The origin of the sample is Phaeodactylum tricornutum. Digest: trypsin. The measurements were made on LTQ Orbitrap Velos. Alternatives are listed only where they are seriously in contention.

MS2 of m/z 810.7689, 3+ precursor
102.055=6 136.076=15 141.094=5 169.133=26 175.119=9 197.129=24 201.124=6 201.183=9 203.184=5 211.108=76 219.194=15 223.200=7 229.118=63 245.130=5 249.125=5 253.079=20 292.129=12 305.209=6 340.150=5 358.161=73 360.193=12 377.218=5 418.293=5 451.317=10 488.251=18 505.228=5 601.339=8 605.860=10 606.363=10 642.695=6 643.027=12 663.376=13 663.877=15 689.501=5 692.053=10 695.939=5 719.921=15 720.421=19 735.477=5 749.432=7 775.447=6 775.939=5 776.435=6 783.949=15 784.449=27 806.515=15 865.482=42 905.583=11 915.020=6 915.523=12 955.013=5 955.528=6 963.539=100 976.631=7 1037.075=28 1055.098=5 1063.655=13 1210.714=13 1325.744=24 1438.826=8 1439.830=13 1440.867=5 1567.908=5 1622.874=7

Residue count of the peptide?
A total of 19 residues.

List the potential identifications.
(+42.01)-SVEFPVYQIDFSAVAAGK(+304.21)R 99%

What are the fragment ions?
102.055: a1
136.076: imm(Y)
169.133: internal-PV-CO
175.119: y1
197.129: internal-PV
201.124: a2
211.108: b2-H2O
229.118: b2
245.130: internal-FP
292.129: internal-YQ
340.150: b3-H2O
358.161: b3
360.193: internal-PVY
488.251: internal-PVYQ
505.228: b4
605.860: y9++
606.363: y9++ isotope
663.376: y10++
663.877: y10++ isotope
719.921: y11++
720.421: y11++ isotope
735.477: y4
783.949: y12++
784.449: y12++ isotope
806.515: y5
865.482: y13++
905.583: y6
915.020: y14++
915.523: y14++ isotope
963.539: y15++
976.631: y7
1037.075: y16++
1063.655: y8
1210.714: y9
1325.744: y10
1438.826: y11
1439.830: y11 isotope

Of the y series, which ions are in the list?
y1, y4, y5, y6, y7, y8, y9, y10, y11, y12, y13, y14, y15 and y16.